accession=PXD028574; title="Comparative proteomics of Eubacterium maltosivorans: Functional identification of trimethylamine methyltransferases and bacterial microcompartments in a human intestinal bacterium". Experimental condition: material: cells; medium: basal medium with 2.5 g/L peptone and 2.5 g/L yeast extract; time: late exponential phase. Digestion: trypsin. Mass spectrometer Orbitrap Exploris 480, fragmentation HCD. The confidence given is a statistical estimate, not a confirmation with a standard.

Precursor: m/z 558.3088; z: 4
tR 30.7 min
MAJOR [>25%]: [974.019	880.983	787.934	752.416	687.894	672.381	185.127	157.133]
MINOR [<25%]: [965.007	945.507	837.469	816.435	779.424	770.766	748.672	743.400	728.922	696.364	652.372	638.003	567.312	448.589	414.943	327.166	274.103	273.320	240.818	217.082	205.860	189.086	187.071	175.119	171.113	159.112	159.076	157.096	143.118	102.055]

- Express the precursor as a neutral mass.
  2229.206 Da; that is (m/z − 1.00728) times 4.

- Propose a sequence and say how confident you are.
  LAVGESVAEALRPIQTEYKR, near certain

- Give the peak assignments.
  102.055 is E immonium | 143.118 is int(AV-28) | 157.096 is int(VG) | 157.133 is a2 | 159.076 is int(GE-28) | 171.113 is int(AV) | 175.119 is y1 | 185.127 is b2 | 187.071 is int(GE) | 189.086 is int(ES-28) | 217.082 is int(ES) | 274.103 is int(GES) | 652.372 is y10(2+) | 687.894 is y11(2+) | 696.364 is y5 | 743.400 is y12-18(2+) | 752.416 is y12(2+) | 779.424 is y13-17(2+) | 787.934 is y13(2+) | 837.469 is y14(2+) | 880.983 is y15(2+) | 945.507 is y16(2+) | 965.007 is y17-18(2+) | 974.019 is y17(2+)

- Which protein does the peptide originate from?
  Tryptophan--tRNA ligase (trpS, A0A4V1GMD9), residues 276 to 295.